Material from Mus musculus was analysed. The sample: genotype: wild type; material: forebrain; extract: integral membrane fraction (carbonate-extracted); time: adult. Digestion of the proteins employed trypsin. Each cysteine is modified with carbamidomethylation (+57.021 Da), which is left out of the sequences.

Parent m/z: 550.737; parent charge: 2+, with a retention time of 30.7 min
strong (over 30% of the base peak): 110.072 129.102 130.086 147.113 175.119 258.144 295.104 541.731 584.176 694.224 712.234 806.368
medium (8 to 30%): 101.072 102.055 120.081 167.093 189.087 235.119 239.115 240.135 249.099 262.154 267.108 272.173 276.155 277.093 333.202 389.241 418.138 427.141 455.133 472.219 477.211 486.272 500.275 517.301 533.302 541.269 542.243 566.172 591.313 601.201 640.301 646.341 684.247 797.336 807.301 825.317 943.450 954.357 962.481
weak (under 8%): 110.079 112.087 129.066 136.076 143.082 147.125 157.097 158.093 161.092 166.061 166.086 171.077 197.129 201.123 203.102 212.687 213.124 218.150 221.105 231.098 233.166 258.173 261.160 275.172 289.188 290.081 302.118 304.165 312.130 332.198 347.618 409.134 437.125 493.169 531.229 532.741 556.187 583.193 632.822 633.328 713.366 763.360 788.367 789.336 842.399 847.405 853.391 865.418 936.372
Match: [+27.9949]-EHCEQLEK, fairly high
Calculated monoisotopic mass: 1099.4604 Da
Matched intensity: 65%
Backbone bonds with an ion: 7 of 7
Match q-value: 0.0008
Organism: Mus musculus
Observed mass: 1099.459 Da
Residues the ladder does not order: none
What each peak is: 101.072 is Imm-Q; 102.055 is Imm-E; 110.072 is Imm-H; 129.102 is y1-H2O; 130.086 is y1-NH3; 147.113 is y1; 258.144 is y2-H2O; 267.108 is a2; 276.155 is y2; 277.093 is b2-H2O; 290.081 is int(CE); 295.104 is b2; 347.618 is b5-H2O²⁺; 389.241 is y3; 418.138 is int(CEQ); 427.141 is a3; 437.125 is b3-H2O; 455.133 is b3; 472.219 is y7²⁺; 500.275 is y4-NH3; 517.301 is y4; 541.731 is precursor-H2O²⁺; 566.172 is b4-H2O; 584.176 is b4; 646.341 is y5; 694.224 is b5-H2O; 712.234 is b5; 788.367 is y6-H2O; 789.336 is y6-NH3; 806.368 is y6; 807.301 is b6-H2O; 825.317 is b6; 954.357 is b7